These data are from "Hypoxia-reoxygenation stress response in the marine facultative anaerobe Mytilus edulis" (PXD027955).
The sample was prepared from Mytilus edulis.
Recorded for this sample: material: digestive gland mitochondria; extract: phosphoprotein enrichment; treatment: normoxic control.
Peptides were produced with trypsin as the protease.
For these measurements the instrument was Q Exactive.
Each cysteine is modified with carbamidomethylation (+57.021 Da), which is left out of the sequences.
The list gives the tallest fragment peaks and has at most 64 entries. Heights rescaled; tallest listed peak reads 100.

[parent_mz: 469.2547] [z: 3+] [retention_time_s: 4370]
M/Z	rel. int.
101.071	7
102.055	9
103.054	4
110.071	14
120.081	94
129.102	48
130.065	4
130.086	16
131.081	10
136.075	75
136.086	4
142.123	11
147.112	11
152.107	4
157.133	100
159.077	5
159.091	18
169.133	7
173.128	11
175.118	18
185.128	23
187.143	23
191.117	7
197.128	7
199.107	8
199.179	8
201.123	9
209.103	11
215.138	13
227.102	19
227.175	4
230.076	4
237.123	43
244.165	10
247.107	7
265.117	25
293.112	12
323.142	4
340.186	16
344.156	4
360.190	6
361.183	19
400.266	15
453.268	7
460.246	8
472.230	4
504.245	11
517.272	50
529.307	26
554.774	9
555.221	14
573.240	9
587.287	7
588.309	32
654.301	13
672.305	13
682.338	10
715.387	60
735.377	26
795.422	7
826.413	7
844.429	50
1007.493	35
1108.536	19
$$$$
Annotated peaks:
157.133,a2
136.075,immonium Y
715.387,y5
844.429,y6
129.102,y1-H2O
237.123,int TY-CO
1007.493,y7
529.307,y4
265.117,int TY
185.128,b2
187.143,int LT-CO
1108.536,y8
159.091,immonium W
130.086,y1-NH3
400.266,y3
215.138,int LT
293.112,int YE
504.245,y7++
147.112,y1
244.165,y2
554.774,y8++
102.055,immonium E
199.179,int IL-CO
247.107,int TY-H2O
826.413,y6-H2O
197.128,int LT-H2O
472.230,int WER
227.175,int IL
Sequences that fit:
1. AILTYEWERPK, 99%
Mass error: +1.5 ppm; Share of listed intensity explained: 58%; Order taken from the database: A1-I2